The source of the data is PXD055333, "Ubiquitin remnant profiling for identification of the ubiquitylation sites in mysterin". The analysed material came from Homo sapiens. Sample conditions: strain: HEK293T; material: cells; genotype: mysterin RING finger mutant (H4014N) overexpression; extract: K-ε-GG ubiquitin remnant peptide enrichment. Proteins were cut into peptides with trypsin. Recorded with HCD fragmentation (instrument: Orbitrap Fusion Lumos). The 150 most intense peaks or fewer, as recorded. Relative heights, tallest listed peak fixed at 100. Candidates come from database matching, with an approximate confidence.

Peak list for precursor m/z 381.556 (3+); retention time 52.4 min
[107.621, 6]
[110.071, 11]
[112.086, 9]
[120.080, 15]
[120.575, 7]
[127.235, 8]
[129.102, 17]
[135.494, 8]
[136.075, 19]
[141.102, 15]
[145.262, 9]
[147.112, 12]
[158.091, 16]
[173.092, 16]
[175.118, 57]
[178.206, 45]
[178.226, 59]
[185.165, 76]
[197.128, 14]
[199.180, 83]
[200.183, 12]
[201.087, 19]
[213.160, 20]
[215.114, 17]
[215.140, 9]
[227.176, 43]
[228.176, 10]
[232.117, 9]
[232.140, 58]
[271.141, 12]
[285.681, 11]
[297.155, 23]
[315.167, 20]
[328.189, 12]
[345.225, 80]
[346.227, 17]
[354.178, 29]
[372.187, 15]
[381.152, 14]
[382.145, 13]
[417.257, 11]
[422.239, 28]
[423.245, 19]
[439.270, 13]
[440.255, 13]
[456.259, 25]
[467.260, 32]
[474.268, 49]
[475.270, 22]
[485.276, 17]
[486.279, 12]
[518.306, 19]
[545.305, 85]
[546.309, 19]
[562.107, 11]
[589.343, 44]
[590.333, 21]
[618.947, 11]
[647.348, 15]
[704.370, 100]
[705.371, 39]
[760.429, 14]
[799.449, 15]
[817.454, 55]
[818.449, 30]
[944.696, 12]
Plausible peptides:
- EK(+114.04)LIAELGR | 0.99
Intensity explained: 33% | Bond coverage: 7 of 8 | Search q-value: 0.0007 | Source protein: Centrosomal protein of 290 kDa (CEP290, O15078) | Measured neutral mass: 1141.646 Da
Peak labels: 112.086 = imm(R-NH3), 158.091 = y1-NH3+, 175.118 = y1+, 215.114 = y2-NH3+, 232.140 = y2+, 345.225 = y3+, 346.227 = y3+ M+1, 354.178 = b2-H2O+, 372.187 = b2+, 456.259 = b7++, 467.260 = b3-H2O+, 474.268 = y4+, 475.270 = y4+ M+1, 485.276 = b3+, 545.305 = y5+, 546.309 = y5+ M+1